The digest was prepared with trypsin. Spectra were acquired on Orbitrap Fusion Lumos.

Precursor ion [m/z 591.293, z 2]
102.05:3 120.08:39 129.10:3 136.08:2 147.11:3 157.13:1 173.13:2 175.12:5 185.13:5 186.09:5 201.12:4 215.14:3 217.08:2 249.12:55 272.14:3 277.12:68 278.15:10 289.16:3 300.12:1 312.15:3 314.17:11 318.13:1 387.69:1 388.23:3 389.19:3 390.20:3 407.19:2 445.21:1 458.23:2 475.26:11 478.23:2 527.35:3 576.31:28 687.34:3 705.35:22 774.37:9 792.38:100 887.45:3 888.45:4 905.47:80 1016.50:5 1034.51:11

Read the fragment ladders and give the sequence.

With m/z 591.293 and charge 2+, the precursor has a neutral mass of 1180.571 Da.

Series: y; read from: C-terminus; start: water plus a proton (19.018):
y1 175.12: +156.10 = R
y2 289.16: +114.04 = N
y3 388.23: +99.07 = V
y4 475.26: +87.03 = S
y5 576.31: +101.05 = T
y6 705.35: +129.04 = E
y7 792.38: +87.03 = S
y8 905.47: +113.09 = L/I
y9 1034.51: +129.04 = E
What remains between the final y ion and the whole peptide (MH+)? 147.07 = F

With a proton (1.007) as the starting point, the b ladder from the N-terminus reads:
b2 277.12: +276.11 = tentatively E + F, order unknown
b3 390.20: +113.08 = L/I

Calculated mass 1180.572 Da; matched peptide FEISETSVNR. Caveat: nothing in these steps tells L from I.

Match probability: 0.99
Peak assignments: 175.12 -> y1; 289.16 -> y2; 388.23 -> y3; 475.26 -> y4; 576.31 -> y5; 705.35 -> y6; 792.38 -> y7; 905.47 -> y8; 1034.51 -> y9; 277.12 -> b2; 390.20 -> b3; 272.14 -> y2-NH3; 687.34 -> y6-H2O; 774.37 -> y7-H2O; 387.69 -> y7-H2O^2+; 887.45 -> y8-H2O; 1016.50 -> y9-H2O; 249.12 -> a2; 173.13 -> internal IS-CO; 201.12 -> internal IS; 217.08 -> internal SE; 300.12 -> internal SET-H2O; 318.13 -> internal SET; 102.05 -> imm. E; 120.08 -> imm. F